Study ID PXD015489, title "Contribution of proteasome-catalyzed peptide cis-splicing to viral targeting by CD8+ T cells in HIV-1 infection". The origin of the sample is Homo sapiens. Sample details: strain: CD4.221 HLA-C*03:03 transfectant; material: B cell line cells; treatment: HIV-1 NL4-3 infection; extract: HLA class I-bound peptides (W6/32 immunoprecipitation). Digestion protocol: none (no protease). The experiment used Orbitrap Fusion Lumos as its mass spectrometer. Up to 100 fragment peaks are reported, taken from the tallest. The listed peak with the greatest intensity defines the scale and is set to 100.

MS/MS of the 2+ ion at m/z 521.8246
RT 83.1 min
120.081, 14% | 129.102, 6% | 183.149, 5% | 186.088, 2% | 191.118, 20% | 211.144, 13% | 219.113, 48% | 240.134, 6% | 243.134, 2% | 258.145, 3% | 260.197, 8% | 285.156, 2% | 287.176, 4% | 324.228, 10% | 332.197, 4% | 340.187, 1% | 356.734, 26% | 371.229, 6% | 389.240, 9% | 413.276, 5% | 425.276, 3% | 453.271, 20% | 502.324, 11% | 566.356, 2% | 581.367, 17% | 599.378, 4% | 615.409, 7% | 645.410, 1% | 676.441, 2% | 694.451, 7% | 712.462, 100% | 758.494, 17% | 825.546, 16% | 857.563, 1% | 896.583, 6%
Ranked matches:
  NAVPLFLRL [80%]
  something else [20%]
Neutral mass: 1041.635 Da
Annotation:
imm(F)	120.08
b2	186.09
b3	285.16
y6-NH3^2	371.23
y6	758.49
y7	857.56